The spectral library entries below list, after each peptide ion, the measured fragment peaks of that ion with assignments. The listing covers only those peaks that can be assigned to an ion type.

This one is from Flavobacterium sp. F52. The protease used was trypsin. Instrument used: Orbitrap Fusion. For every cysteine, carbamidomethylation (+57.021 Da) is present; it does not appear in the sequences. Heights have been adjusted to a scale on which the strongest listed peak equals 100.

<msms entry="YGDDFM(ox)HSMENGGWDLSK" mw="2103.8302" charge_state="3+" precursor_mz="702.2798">
<x>438.712 462.256 550.687 615.210 615.712 680.799 696.275 696.610 705.354 762.385 827.846 876.414 885.364 885.868 939.395 942.882 943.386 962.876 971.388</x>
<ab>20.00 14.51 13.98 27.43 36.98 13.09 50.07 100.00 34.84 34.15 22.65 31.14 26.72 39.80 27.61 35.73 47.24 16.10 45.47</ab>
<annotation>"y(8)^2+" "y(4)" "b(9)^2+" "b(10)^2+" "b(10)^2+ isotope" "y(12)^2+" "precursor-H2O^3+" "precursor-NH3^3+" "y(6)" "y(7)" "y(14)^2+" "y(8)" "y(15)^2+" "y(15)^2+ isotope" "y(17)-CH4SO^2+" "y(16)^2+" "y(16)^2+ isotope" "y(17)-NH3^2+" "y(17)^2+"</annotation>
</msms>
How sure: fairly confident, 85%
Close rivals: YGDDFMHSM(ox)ENGGWDLSK (doubtful, 15%)

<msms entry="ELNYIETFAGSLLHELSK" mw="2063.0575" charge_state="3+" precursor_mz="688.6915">
<x>339.168 357.182 476.269 492.246 520.241 527.794 601.330 613.328 651.856 652.358 707.368 716.375 726.406 744.354 772.916 773.420 839.498 854.453 911.478 983.548 1054.592</x>
<ab>46.04 19.31 39.36 15.34 34.16 62.65 27.22 75.73 45.56 51.46 38.11 80.47 21.78 15.84 55.96 100.00 46.29 29.71 43.07 70.56 33.91</ab>
<annotation>"b(3)-H2O" "b(3)" "y(4)" "a(4)" "b(4)" "y(10)^2+" "y(11)^2+" "y(5)" "y(12)^2+" "y(12)^2+ isotope" "y(13)-H2O^2+" "y(13)^2+" "y(6)" "b(6)-H2O" "y(14)^2+" "y(14)^2+ isotope" "y(7)" "y(15)^2+" "y(16)^2+" "y(9)" "y(10)"</annotation>
</msms>
How sure: confident, 99%

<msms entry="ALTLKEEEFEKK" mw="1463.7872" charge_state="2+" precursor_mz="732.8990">
<x>268.166 275.206 286.176 381.252 404.248 533.770 551.317 590.309 631.832 638.380 640.838 641.335 656.394 680.353 697.376 723.888 724.394 785.433 809.399 914.486 920.429 938.443 1048.522 1061.548 1066.536 1190.597 1280.669</x>
<ab>12.84 9.24 43.38 42.69 8.27 33.44 10.31 41.14 13.81 10.21 58.53 64.19 30.06 14.98 13.42 68.57 89.76 16.44 26.85 11.38 12.93 100.00 11.77 10.99 40.45 7.88 7.69</ab>
<annotation>"b(3)-H2O" "y(2)" "b(3)" "b(4)-H2O" "y(3)" "y(8)^2+" "y(4)" "y(9)^2+" "y(10)-H2O^2+" "b(6)-H2O" "y(10)^2+" "y(10)^2+ isotope" "b(6)" "y(5)" "y(11)^2+" "precursor-H2O^2+" "precursor-NH3^2+" "b(7)" "y(6)" "b(8)" "y(7)-H2O" "y(7)" "y(8)-H2O" "b(9)" "y(8)" "b(10)" "y(10)"</annotation>
</msms>
How sure: confident, 99%

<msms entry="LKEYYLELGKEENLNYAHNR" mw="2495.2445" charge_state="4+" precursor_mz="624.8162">
<x>426.225 497.254 596.542 596.793 620.562 630.293 660.322 675.343 697.350 722.855 723.350 770.876 779.387 796.900 805.396 834.901 835.399 843.911 900.452 981.999</x>
<ab>61.71 100.00 40.27 43.88 41.25 48.52 58.75 40.27 37.95 45.56 78.90 38.95 51.16 25.74 25.08 25.08 34.99 90.09 39.93 30.04</ab>
<annotation>"y(3)" "y(4)" "y(19)^4+" "y(19)^4+ isotope" "precursor-NH3^4+" "y(10)^2+" "y(5)" "b(11)-NH3^2+" "b(5)" "y(12)^2+" "y(12)^2+ isotope" "y(13)-NH3^2+" "y(13)^2+" "b(13)-NH3^2+" "b(13)^2+" "y(14)-H2O^2+" "y(14)-NH3^2+" "y(14)^2+" "y(15)^2+" "y(16)^2+"</annotation>
</msms>
How sure: confident, 99%